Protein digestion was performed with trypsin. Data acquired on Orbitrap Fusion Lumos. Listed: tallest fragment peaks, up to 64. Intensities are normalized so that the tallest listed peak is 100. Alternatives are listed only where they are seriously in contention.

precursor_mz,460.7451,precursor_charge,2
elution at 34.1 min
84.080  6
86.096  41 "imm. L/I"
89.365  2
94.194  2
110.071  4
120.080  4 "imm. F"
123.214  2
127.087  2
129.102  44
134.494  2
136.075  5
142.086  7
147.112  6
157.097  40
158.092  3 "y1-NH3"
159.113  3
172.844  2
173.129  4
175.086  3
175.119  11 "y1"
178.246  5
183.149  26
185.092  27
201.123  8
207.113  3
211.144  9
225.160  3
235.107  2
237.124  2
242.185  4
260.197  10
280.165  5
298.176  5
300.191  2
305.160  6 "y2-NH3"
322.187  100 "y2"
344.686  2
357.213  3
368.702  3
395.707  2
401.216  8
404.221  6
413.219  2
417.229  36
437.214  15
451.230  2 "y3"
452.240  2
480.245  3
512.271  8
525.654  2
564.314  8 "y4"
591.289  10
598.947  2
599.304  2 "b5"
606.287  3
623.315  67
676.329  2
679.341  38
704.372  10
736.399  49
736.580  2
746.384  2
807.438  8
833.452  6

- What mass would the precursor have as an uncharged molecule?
  Computed: 919.476 Da. Method: (m/z − 1.00728) × 2.

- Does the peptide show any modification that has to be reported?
  Yes, as follows: acetylation on the N-terminus.

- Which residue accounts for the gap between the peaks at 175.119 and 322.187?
  The spacing comes out at 147.068. That corresponds to phenylalanine (F), residue mass 147.068.

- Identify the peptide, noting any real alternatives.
  [+42.0106]-SNIIEFR
Conf.: 0.95

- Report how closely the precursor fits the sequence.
  The error is -0.7 ppm, given a calculated m/z of 460.7454.